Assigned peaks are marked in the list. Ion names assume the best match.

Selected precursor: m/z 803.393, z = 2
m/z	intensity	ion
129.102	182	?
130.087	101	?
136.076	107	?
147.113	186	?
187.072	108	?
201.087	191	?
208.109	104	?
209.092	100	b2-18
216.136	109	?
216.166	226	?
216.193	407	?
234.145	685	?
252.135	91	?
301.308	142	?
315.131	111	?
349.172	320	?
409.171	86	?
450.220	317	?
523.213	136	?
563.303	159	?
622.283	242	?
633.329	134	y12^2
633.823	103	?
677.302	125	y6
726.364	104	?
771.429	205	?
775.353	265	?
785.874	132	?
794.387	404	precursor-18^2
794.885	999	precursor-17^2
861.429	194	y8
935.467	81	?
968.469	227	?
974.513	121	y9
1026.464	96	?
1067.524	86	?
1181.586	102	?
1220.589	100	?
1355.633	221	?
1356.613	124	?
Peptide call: EPNPGHLAIAQCEAR
How sure: 90%
Runners-up: none
Modifications: none; Formula: C67H108N22O22S; Calculated mass: 1604.7729 Da; Protein match: NAD-dependent protein deacylase sirtuin-5, mitochondrial (Sirt5, Q8K2C6); Protein positions: 113-127; Organism: Mus musculus; Observed mass: 1604.771 Da; Order not fixed by the main ion series: E1-N3, P4-H6, A8-I9, A10-R15

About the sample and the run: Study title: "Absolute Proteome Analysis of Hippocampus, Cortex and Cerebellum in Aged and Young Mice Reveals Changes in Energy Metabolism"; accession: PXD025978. Derived from Mus musculus. Recorded for this sample: strain: C57BL/10J; extract: SDS lysate, MED FASP LysC and trypsin digest. The sample was digested using trypsin. The measurements used Q Exactive HF as the mass spectrometer and HCD for fragmentation.